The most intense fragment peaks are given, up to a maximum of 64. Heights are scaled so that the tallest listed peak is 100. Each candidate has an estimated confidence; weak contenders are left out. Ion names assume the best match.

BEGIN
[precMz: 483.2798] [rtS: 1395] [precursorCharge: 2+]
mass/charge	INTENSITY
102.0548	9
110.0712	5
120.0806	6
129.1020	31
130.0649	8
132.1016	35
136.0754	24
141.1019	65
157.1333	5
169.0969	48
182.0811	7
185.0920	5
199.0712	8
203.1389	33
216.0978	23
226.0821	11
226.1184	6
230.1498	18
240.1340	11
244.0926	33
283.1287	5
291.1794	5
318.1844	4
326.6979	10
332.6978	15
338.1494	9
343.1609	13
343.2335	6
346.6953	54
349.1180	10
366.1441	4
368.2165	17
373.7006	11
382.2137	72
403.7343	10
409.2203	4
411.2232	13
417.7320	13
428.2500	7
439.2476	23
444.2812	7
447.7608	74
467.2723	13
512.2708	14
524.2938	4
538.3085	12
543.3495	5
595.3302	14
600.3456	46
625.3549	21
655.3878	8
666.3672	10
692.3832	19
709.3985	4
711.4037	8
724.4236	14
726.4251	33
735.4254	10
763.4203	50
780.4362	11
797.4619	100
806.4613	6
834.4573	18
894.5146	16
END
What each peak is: y1 at 132.1016, y2 at 203.1389, y4 at 428.2500, y6 at 655.3878, y7 at 726.4251, y8 at 797.4619, y9 at 894.5146, y9++ at 447.7608, b2 at 169.0969, b3 at 240.1340, b5 at 467.2723, b6 at 538.3085, b7++ at 318.1844, b8 at 763.4203, b8++ at 382.2137, b9 at 834.4573, b9++ at 417.7320, y4-NH3 at 411.2232, y7-NH3 at 709.3985, y8-NH3 at 780.4362, y9-NH3++ at 439.2476, b8-NH3++ at 373.7006, b9-NH3++ at 409.2203, a2 at 141.1019, a8 at 735.4254, a9 at 806.4613, internal-PQ at 226.1184
Potential peptides: {"APAARAPQAL": "99%"}
Mods: none; Calculated mass: 964.5454 Da; Protein: Vascular endothelial growth factor A, long form (VEGFA, P15692); Taxon: Homo sapiens; Precursor neutral mass: 964.545 Da

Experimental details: Sample origin: Homo sapiens. The sample: strain: LP-1; material: cell line MHC class I immunopeptides; extract: 20% acetonitrile C18 elution. No protease was added before measurement. Instrument: Q Exactive (fragmentation by HCD).